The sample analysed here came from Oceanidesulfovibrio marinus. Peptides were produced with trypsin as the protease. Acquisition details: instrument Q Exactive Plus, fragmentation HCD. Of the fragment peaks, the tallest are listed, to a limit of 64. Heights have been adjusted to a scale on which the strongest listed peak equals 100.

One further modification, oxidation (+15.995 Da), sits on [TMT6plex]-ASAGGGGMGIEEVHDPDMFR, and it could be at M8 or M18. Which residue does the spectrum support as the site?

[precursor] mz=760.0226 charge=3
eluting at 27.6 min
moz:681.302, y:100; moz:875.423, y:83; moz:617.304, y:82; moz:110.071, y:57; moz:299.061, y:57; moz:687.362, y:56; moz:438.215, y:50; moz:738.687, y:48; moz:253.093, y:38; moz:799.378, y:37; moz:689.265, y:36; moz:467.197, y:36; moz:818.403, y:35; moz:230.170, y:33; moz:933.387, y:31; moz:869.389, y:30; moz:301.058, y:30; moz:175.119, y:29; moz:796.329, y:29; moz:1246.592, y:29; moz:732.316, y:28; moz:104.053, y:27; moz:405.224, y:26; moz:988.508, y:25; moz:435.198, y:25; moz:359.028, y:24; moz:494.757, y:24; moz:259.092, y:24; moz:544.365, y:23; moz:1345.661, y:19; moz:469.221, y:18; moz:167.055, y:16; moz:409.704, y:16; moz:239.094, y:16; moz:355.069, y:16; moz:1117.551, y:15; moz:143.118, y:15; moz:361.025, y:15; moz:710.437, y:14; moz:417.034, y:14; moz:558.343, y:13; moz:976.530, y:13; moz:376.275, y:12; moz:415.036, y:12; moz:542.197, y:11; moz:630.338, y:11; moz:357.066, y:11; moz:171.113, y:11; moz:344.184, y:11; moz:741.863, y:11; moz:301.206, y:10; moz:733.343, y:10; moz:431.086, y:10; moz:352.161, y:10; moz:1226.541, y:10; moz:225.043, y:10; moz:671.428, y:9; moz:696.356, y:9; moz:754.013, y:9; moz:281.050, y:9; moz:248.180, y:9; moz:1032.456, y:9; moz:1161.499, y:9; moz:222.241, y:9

The position is M18, as in [TMT6plex]-ASAGGGGMGIEEVHDPDM[Oxidation]FR. The ion evidence from y5 at 681.302, b15²⁺ at 799.378 and b9 at 875.423 matches a modified M18 and not a modification on M8.

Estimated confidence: 99%
Annotation: Imm-M at 104.05; Imm-H at 110.07; internal GI-CO at 143.12; internal GI at 171.11; y1 at 175.12; tag ion at 230.17; internal HD at 253.09; internal EE at 259.09; b1 at 301.21; internal VHD at 352.16; y3-CH4SO at 405.22; y7-CH4SO²⁺ at 435.20; y7²⁺ at 467.20; y3 at 469.22; y5-CH4SO at 617.30; b6 at 630.34; y5 at 681.30; b7 at 687.36; precursor-CH4SO³⁺ at 738.69; b14²⁺ at 741.86; precursor-H2O³⁺ at 754.01; y6 at 796.33; b15²⁺ at 799.38; b8 at 818.40; y7-CH4SO at 869.39; b9 at 875.42; y7 at 933.39; b10 at 988.51; y8 at 1032.46; b11 at 1117.55; y9 at 1161.50; y10-CH4SO at 1226.54; b12 at 1246.59; b13 at 1345.66